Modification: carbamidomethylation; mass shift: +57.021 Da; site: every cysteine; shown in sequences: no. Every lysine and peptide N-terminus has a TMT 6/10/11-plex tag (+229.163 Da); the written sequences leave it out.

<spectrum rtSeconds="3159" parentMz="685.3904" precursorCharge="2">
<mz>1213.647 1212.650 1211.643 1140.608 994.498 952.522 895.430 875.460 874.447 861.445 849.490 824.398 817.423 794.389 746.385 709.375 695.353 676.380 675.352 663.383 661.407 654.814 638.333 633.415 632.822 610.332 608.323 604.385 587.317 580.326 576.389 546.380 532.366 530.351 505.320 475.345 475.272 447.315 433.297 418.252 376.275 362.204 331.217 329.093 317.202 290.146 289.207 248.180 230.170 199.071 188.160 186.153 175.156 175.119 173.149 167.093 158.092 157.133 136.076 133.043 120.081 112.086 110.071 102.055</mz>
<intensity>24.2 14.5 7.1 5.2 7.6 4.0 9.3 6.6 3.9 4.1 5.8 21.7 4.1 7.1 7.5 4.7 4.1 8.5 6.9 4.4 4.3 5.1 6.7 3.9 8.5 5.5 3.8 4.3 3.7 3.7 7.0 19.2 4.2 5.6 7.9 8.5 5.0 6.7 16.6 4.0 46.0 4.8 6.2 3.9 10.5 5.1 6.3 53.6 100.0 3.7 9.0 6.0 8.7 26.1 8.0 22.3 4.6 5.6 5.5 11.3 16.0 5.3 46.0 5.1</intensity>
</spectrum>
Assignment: STGYADAVK
Confidence: 99%
Could also be: none found
Formula: C55[13C]8H102N12[15N]2O19
Theoretical neutral mass: 1368.7655 Da
Mass error: +0.6 ppm
Share of listed intensity explained: 38%
Bonds covered: 8 of 8
Ion assignments: {"immonium Y": 136.08, "whole tag": 230.17, "a1": 289.21, "b1": 317.20, "y1": 376.28, "b2": 418.25, "b3": 475.27, "y2": 475.35, "y3": 546.38, "b4": 638.33, "y4": 661.41, "p-H2O 2+": 676.38, "b5": 709.38, "b6": 824.40, "b7": 895.43, "y7": 952.52, "b8": 994.50}

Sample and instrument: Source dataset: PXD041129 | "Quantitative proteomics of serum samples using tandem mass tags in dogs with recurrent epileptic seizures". The sample was sourced from Canis lupus. Sample conditions: material: serum. Proteolytic enzyme: trypsin. Data acquired on Q Exactive.